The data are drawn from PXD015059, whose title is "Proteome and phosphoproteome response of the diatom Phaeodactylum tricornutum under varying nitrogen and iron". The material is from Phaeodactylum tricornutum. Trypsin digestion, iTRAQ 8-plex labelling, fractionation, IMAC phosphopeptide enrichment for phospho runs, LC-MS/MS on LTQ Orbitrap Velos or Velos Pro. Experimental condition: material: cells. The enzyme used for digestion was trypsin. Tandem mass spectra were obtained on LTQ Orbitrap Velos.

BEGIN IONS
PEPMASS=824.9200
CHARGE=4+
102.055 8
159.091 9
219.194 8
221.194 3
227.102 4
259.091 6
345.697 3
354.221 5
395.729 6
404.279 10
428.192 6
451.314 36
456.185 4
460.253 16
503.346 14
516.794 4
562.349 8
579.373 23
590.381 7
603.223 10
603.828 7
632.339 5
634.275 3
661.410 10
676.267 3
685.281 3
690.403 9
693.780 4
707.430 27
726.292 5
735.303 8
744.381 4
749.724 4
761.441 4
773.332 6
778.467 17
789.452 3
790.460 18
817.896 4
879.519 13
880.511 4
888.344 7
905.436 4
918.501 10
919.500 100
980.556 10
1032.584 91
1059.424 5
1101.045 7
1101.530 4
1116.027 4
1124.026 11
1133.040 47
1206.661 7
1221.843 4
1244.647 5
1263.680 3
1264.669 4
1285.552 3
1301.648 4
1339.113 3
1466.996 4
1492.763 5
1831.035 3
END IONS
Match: (itraq8)-VVSAEEIPDGWM(ox)GLDNGPETTAQQK(itraq8) (prob. 0.99)
PTMs: an iTRAQ 8-plex tag on the N-terminus, oxidation on M12 and an iTRAQ 8-plex tag on K25
Formula: C128[13C]14H226N36[15N]2O49S
Mass error: +0.5 ppm
Share of listed intensity explained: 77%
Protein match: Phosphoglycerate kinase (PGK1, Q9M7P7)
Location: 324-348
Species: Phaeodactylum tricornutum
Measured neutral mass: 3295.651 Da
Residues the ladder does not order: P8-D9, G10-W11, M12-L14, D15-N16, P18-E19
Interpreted peaks: E immonium = 102.055 | W immonium = 159.091 | internal PE = 227.102 | internal EE = 259.091 | y3(2+) = 354.221 | b1 = 404.279 | y1 = 451.314 | internal PDGW = 456.185 | b2 = 503.346 | y2-NH3 = 562.349 | y2 = 579.373 | b3 = 590.381 | internal PDGWM(ox) = 603.223 | y8(2+) = 603.828 | y9(2+) = 632.339 | b4 = 661.410 | y3-NH3 = 690.403 | y3 = 707.430 | y4-NH3 = 761.441 | y4 = 778.467 | b5 = 790.460 | y5 = 879.519 | y14(2+) = 905.436 | b6 = 919.500 | y6 = 980.556 | b7 = 1032.584 | y18-H2O(2+) = 1124.026 | y18(2+) = 1133.040 | y8 = 1206.661 | b9 = 1244.647 | y9 = 1263.680 | y11 = 1492.763